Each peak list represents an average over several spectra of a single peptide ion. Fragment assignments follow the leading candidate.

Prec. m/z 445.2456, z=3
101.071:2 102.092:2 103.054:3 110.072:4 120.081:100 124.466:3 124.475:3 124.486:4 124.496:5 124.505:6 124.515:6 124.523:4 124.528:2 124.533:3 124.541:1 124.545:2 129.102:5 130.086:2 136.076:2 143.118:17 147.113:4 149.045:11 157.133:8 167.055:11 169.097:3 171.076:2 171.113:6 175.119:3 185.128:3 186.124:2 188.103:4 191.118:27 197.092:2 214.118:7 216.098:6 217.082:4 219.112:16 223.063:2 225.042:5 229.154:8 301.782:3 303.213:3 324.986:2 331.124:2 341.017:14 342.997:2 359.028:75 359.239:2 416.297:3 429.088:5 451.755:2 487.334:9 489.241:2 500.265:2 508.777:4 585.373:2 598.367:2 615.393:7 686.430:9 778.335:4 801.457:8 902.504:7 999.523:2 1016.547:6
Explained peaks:
| m/z | ion |
|---|---|
| 147.113 | y(1) +K |
| 303.213 | y(2) +R |
| 416.297 | y(3) +L |
| 487.334 | y(4) +A |
| 615.393 | y(5) +Q |
| 686.430 | y(6) +A |
| 801.457 | y(7) +D |
| 902.504 | y(8) +T |
| 451.755 | y(8)++ |
| 1016.547 | y(9) +N |
| 508.777 | y(9)++ |
| 219.112 | b(2) +FA |
| 129.102 | y(1)-H2O |
| 130.086 | y(1)-NH3 |
| 598.367 | y(5)-NH3 |
| 999.523 | y(9)-NH3 |
| 500.265 | y(9)-NH3++ |
| 191.118 | a(2) |
| 143.118 | internal AV-CO |
| 157.133 | internal AL-CO |
| 171.113 | internal AV |
| 185.128 | internal AL |
| 186.124 | internal VN-CO |
| 188.103 | internal NT-CO |
| 214.118 | internal VN |
| 216.098 | internal NT |
| 217.082 | internal TD |
| 331.124 | internal NTD |
| 101.071 | imm. Q |
| 120.081 | imm. F |
Best match: FAVNTDAQALRK, very high, 99%
Modified residues: none; Order taken from the database: F1-A2

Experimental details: Organism: Escherichia coli. Fragmentation: HCD.